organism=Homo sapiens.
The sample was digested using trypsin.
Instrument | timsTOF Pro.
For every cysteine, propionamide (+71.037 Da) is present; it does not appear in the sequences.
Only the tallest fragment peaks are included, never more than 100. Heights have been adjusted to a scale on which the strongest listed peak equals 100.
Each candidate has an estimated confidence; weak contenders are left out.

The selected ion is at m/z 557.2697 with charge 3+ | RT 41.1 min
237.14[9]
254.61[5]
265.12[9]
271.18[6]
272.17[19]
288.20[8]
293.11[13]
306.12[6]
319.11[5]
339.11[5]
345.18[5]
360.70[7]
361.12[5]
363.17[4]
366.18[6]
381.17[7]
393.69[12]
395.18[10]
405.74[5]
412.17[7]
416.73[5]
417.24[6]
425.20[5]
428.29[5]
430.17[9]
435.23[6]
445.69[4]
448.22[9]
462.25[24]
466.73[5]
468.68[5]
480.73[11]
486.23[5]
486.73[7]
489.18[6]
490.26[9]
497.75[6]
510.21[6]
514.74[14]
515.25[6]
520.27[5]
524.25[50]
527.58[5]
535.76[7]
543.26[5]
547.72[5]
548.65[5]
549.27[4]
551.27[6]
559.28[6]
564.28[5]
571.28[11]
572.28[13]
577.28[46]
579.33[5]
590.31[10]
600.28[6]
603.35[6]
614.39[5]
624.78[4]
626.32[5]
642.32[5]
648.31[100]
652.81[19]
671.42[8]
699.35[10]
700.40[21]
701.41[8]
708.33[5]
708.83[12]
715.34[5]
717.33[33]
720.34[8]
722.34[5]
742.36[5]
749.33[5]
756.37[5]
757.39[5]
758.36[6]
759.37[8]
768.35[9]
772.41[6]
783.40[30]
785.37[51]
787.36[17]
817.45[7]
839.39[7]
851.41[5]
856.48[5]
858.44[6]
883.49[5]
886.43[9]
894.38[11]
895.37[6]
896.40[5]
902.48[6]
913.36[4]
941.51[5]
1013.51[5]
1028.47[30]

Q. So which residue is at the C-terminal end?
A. R = arginine.

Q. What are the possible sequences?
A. VHEYLGWHADCIR (99%)

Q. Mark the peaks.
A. 237.14 is b2 | 271.18 is y2-NH3 | 288.20 is y2 | 361.12 is internal-ADC | 366.18 is b3 | 430.17 is internal-HEY | 462.25 is y3 | 486.23 is y7^2+ | 510.21 is internal-WHAD | 514.74 is y8^2+ | 524.25 is y12^3+ | 551.27 is precursor-H2O^3+ | 571.28 is y9^2+ | 577.28 is y4 | 642.32 is b5 | 648.31 is y5 | 652.81 is y10^2+ | 699.35 is b6 | 708.33 is y11-H2O^2+ | 717.33 is y11^2+ | 768.35 is y6-NH3 | 785.37 is y6 | 1028.47 is y8